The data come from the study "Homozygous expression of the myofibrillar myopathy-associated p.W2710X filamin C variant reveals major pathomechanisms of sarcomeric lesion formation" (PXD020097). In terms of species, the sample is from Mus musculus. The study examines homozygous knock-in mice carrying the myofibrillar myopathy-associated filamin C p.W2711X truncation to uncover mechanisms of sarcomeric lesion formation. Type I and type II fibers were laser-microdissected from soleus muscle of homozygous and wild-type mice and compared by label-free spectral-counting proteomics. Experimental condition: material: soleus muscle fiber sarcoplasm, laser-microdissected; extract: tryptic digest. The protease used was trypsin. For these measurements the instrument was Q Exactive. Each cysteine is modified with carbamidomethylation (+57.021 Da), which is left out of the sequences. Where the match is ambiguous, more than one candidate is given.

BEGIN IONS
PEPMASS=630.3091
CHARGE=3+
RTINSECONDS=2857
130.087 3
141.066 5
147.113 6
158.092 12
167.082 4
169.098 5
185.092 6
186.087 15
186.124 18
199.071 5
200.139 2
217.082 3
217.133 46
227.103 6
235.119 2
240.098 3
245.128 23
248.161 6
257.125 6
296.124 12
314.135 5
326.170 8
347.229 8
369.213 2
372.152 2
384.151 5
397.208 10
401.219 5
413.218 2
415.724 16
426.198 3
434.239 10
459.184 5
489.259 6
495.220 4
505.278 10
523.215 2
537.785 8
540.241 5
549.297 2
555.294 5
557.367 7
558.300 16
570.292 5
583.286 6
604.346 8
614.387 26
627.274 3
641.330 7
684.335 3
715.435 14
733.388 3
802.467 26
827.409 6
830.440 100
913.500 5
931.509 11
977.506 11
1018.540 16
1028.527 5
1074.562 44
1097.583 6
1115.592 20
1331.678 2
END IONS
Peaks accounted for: 147.113 y1 +K, 347.229 y3 +TV, 557.367 y5 +PI, 614.387 y6 +G, 715.435 y7 +T, 802.467 y8 +S, 931.509 y9 +E, 1018.540 y10 +S, 1115.592 y11 +P, 558.300 y11++, 1331.678 y13 +SE, 186.087 b2 +NA, 257.125 b3 +A, 372.152 b4 +D, 459.184 b5 +S, 130.087 y1-NH3, 913.500 y9-H2O, 1097.583 y11-H2O, 549.297 y11-H2O++, 240.098 b3-NH3, 540.241 b6-H2O, 627.274 b7-H2O, 158.092 a2, 296.124 internal SEP-H2O, 314.135 internal SEP, 369.213 internal TGPI
Assignment: NAADSVSEPSESTGPITVK
Probability correct: 99%
PTMs: none
Molecular formula: C78H129N21O33
Calculated monoisotopic mass: 1887.9062 Da
Error: -0.4 ppm
Explained intensity: 36%
Bond coverage: 14 of 18
Taxon: Mus musculus
Apparently also in the isolation window: GKPFPEVAWTK, charge 2, m/z 630.34; its peaks: 186.124 b2, 248.161 y2, 434.239 y3, 505.278 y4, 604.346 y5, 733.388 y6, 830.440 y7, 977.506 y8, 1074.562 y9